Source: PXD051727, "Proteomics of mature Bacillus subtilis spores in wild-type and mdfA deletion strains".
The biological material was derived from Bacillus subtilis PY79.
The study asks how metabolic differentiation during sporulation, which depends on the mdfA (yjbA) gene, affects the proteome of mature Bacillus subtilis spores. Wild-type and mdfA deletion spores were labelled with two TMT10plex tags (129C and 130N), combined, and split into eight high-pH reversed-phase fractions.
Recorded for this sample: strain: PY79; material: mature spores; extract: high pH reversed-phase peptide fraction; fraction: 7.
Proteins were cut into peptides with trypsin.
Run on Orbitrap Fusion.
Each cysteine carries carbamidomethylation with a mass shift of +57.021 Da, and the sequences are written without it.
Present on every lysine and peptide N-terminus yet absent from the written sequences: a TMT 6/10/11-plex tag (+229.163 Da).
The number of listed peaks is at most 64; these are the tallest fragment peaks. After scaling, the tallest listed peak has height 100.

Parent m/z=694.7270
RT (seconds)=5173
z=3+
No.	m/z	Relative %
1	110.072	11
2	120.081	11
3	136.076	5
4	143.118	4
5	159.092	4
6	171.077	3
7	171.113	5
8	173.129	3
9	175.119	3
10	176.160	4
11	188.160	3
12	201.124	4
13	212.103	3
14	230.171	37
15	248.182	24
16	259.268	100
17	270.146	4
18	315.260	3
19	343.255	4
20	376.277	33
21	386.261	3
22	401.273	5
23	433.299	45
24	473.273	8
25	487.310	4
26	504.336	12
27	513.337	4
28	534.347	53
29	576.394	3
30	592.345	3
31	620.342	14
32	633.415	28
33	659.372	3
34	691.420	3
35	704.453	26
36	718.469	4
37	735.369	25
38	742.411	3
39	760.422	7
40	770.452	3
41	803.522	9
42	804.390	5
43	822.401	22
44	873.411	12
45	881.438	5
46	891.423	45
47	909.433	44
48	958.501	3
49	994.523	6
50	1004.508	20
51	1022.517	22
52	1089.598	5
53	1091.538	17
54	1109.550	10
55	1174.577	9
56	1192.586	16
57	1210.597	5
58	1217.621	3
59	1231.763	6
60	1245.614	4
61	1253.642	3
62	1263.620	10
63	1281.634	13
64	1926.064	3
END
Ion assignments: imm F = 120.081, imm W = 159.092, intact tag = 230.171, y(1) = 376.277, y(2)-NH3 = 487.310, y(2) = 504.336, b(4) = 659.372, y(4) = 718.469, b(5)-H2O = 742.411, b(5) = 760.422
Assignment: W[Oxidation]LGGTLTNFETIQK, very weak
Neutral mass: 2081.159 Da